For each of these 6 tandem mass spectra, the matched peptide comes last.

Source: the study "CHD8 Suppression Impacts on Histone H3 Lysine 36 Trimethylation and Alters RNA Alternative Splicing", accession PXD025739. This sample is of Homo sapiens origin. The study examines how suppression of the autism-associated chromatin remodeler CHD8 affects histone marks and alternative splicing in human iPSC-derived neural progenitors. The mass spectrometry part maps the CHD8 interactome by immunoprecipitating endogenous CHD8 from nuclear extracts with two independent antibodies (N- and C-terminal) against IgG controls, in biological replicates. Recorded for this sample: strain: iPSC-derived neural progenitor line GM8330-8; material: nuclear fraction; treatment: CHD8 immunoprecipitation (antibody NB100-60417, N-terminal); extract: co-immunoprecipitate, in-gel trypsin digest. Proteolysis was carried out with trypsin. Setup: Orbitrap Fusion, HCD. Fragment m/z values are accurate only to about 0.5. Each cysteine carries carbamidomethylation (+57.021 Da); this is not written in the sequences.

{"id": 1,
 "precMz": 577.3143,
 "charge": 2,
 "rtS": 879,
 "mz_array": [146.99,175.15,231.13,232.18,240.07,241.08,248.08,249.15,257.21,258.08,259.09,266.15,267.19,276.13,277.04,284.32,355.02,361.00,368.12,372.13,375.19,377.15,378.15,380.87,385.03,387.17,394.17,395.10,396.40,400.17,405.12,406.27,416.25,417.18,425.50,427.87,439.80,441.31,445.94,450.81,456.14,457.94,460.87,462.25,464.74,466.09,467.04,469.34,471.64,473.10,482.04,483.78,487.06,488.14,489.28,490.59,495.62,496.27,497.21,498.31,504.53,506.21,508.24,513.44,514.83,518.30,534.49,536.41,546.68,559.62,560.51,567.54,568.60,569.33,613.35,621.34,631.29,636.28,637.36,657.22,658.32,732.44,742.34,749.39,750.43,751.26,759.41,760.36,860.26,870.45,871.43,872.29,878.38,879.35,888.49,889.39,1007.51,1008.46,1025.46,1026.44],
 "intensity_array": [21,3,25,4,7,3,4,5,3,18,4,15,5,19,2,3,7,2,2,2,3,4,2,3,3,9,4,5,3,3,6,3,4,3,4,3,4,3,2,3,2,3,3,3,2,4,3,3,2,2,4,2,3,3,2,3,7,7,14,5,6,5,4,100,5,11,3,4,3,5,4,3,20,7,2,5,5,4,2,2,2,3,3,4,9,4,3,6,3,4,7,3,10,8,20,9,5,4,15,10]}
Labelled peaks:
mz,ion
146.99,y1
276.13,y2
405.12,y3
513.44,b5
749.39,b7
878.38,b8
1007.51,b9
387.17,y3-H2O
496.27,b5-NH3
732.44,b7-NH3
258.08,a3 or y2-H2O
568.60,parent-H2O²⁺
Ranked matches: {"SVVVQHVEEK": "98%"}

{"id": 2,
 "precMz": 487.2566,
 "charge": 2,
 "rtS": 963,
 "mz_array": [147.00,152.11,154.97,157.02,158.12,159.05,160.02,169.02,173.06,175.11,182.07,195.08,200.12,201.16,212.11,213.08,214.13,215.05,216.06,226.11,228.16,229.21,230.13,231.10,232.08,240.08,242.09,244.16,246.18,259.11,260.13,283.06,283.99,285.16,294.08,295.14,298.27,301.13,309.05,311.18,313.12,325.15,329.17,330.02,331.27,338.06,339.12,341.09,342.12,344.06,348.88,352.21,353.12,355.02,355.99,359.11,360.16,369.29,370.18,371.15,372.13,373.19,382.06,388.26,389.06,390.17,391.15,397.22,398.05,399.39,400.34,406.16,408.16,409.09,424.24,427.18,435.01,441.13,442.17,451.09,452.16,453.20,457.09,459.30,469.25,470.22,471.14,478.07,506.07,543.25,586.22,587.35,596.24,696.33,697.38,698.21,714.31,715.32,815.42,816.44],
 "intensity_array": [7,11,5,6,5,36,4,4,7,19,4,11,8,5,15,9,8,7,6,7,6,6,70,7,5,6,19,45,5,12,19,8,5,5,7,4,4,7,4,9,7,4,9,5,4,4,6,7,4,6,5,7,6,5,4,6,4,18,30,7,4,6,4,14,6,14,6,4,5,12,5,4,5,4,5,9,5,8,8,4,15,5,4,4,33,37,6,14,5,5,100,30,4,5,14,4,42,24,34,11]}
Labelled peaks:
mz,ion
175.11,y1
390.17,y3
244.16,y4²⁺
586.22,y5
714.31,y6
815.42,y7
159.05,b2
260.13,b3
388.26,b4
373.19,y3-NH3
696.33,y6-H2O
697.38,y6-NH3
399.39,y7-H2O²⁺
242.09,b3-H2O
370.18,b4-H2O
469.25,b5-H2O
470.22,b5-NH3 or y4-NH3
478.07,parent-H2O²⁺
587.35,y5 isotope
698.21,y6-NH3 isotope
715.32,y6 isotope
816.44,y7 isotope
Ranked matches: {"SATQVPSQR": "99%"}

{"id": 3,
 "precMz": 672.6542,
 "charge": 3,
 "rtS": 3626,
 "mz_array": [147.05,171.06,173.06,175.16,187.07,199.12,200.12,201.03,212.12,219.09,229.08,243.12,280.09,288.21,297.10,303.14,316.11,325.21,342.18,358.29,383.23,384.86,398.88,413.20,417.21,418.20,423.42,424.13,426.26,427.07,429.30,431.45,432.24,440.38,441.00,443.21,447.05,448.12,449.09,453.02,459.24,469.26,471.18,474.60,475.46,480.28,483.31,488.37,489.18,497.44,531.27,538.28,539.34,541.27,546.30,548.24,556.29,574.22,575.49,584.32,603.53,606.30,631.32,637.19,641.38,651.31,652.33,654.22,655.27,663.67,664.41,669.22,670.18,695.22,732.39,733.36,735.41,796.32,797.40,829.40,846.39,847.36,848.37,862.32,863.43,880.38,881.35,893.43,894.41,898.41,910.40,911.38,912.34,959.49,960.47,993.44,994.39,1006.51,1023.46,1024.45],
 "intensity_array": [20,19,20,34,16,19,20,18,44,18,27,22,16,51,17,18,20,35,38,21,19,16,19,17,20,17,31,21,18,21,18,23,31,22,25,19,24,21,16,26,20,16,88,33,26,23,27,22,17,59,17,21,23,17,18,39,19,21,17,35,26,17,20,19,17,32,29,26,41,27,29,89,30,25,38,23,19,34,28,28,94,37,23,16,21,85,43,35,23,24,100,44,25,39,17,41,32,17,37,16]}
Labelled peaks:
mz,ion
175.16,y1
288.21,y2
417.21,y3
548.24,y4
695.22,y5
796.32,y6
910.40,y7
1023.46,y8
424.13,b5
538.28,b6
669.22,b7
880.38,b9
993.44,b10
497.44,b10²⁺
531.27,y4-NH3
862.32,b9-H2O
670.18,b7 isotope
881.35,b9 isotope
911.38,y7 isotope
994.39,b10 isotope
1024.45,y8 isotope
Ranked matches: {"GAGHTNMPNLLNTM[Oxidation]MELR": "98%"}

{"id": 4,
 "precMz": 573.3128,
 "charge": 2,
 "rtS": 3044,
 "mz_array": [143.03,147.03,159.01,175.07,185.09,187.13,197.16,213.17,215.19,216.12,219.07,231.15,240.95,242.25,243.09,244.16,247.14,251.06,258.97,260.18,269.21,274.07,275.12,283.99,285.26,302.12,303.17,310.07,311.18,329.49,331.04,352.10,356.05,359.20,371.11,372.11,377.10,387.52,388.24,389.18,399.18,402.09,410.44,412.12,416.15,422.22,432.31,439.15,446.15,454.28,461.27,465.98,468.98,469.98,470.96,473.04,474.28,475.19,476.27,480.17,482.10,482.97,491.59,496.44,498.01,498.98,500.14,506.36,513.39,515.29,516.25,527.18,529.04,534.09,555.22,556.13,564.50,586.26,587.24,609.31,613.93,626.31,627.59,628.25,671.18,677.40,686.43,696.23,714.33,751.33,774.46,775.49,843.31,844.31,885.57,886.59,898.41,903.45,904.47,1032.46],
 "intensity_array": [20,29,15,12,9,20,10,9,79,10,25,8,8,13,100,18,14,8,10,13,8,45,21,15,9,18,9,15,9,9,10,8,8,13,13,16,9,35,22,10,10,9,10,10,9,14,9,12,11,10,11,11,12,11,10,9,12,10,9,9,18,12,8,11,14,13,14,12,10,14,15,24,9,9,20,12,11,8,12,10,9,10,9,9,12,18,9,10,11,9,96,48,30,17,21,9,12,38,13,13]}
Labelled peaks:
mz,ion
147.03,y1
260.18,y2
359.20,y3
506.36,y4
677.40,y6
774.46,y7
387.52,y7²⁺
903.45,y8
1032.46,y9
243.09,b2
372.11,b3
215.19,a2
564.50,parent-H2O²⁺
775.49,y7 isotope
904.47,y8 isotope
Ranked matches: {"LEEPGNFVLK": "99%"}

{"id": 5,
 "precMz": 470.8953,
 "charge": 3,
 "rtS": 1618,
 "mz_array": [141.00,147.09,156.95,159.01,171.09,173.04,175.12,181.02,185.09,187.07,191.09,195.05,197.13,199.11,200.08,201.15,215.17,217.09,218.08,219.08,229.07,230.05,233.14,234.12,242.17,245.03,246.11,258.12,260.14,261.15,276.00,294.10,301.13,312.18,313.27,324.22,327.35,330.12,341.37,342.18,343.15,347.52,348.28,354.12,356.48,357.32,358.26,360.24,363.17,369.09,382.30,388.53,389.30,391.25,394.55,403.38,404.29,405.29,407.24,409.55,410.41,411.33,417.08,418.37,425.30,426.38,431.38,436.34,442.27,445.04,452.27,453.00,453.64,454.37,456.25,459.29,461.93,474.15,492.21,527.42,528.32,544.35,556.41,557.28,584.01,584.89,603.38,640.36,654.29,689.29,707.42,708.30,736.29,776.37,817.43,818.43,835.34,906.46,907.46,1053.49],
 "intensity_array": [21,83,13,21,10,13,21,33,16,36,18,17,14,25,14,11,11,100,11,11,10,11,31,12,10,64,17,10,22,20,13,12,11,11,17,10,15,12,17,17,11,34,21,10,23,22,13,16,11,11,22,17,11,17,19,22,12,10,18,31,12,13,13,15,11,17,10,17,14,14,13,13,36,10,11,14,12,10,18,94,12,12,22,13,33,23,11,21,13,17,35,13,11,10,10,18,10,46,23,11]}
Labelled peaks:
mz,ion
147.09,y1
276.00,y2
363.17,y3
492.21,y4
707.42,y6
354.12,y6²⁺
835.34,y7
418.37,y7²⁺
906.46,y8
453.64,y8²⁺
1053.49,y9
527.42,y9²⁺
584.01,y10²⁺
245.03,b2
217.09,a2
330.12,a3
708.30,y6 isotope
907.46,y8 isotope
Ranked matches: {"DEIFAQSKESEK": "99%"}

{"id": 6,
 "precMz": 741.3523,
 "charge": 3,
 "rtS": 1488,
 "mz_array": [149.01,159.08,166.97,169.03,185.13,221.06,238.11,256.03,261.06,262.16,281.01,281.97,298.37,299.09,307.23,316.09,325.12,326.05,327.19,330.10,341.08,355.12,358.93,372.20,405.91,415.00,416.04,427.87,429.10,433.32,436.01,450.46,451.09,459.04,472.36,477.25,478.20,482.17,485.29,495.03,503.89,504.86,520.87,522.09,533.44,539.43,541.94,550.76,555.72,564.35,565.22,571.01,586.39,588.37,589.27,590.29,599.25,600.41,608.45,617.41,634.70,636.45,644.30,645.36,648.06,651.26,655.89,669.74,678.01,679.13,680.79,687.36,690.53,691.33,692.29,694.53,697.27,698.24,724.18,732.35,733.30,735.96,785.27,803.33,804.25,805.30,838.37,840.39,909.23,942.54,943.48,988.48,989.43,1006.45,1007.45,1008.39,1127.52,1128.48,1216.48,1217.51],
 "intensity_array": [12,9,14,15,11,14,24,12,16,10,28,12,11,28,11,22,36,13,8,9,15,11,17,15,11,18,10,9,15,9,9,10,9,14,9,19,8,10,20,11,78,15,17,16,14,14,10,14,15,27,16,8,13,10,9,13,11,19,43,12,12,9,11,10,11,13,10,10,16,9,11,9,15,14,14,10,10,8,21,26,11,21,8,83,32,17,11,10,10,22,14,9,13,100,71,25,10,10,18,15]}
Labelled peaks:
mz,ion
261.06,y2
590.29,y5
691.33,y6
838.37,y7
1006.45,y9
503.89,y9²⁺
159.08,b3²⁺
477.25,b4
732.35,b7
803.33,b8
1216.48,b13
608.45,b13²⁺
372.20,y3-H2O
988.48,y9-H2O
989.43,y9-NH3
299.09,b3-H2O
1127.52,b12-H2O
478.20,b4 isotope
733.30,b7 isotope
804.25,b8 isotope
1007.45,y9 isotope
1217.51,b13 isotope
Ranked matches: {"KSTCPSAAPSASAPAM[Oxidation]TTVENK": "99%"}